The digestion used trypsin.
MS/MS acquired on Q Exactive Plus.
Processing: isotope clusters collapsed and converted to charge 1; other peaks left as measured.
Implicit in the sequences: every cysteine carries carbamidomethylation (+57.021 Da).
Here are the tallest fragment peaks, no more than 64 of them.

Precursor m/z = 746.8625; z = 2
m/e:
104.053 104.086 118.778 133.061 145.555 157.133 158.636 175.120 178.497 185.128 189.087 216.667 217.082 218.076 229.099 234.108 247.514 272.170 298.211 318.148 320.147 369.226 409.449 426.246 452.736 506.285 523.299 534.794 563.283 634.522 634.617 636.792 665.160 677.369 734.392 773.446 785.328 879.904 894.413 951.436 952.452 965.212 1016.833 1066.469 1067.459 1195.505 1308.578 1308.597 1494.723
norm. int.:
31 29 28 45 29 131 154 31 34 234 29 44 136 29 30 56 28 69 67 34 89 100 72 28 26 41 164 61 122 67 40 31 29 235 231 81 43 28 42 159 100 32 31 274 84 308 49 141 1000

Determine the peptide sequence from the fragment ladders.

Converting the precursor at m/z 746.8625 (2+) to neutral mass gives 1491.710 Da.

y ladder, starting at 19.018 for water plus a proton, read from the C-terminus:
y1 175.120: +156.102 = R
y2 272.170: +97.050 = P
y3 369.226: +97.056 = P
y4 426.246: +57.020 = G
y5 523.299: +97.053 = P
y7 677.369: +154.070 = tentatively G + P, order unknown
y8 734.392: +57.023 = G
y9 894.413: +160.021 = C(+57.02)
y10 951.436: +57.023 = G
y11 1066.469: +115.033 = D
y12 1195.505: +129.036 = E
y13 1308.597: +113.092 = L/I
Last y -> MH+ (whole peptide): 184.12 = tentatively A + L/I, order unknown

Beginning at a proton (1.007), read the b ions from the N-terminus:
b2 185.128: +184.121 = tentatively A + L/I, order unknown
b3 298.211: +113.083 = L/I

These steps get as far as <gap 184.121>LEDGCG<gap 154.070>PGPPR, leaving the gaps open. L is written for L/I.

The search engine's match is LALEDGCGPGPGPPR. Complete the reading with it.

184.121 Da is LA, whose residues add up to 184.121.
154.070 Da is PG, whose residues add up to 154.074.
Calculated mass 1491.714 Da; observed 1491.710 Da.

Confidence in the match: 99%
Labelled peaks: 1195.505 (y12); 1066.469 (y11); 677.369 (y7); 185.128 (b2); 734.392 (y8); 523.299 (y5); 951.436 (y10); 1308.597 (y13); 157.133 (a2); 563.283 (y6-NH3); 369.226 (y3); 272.170 (y2); 298.211 (b3); 894.413 (y9); 175.120 (y1); 426.246 (y4)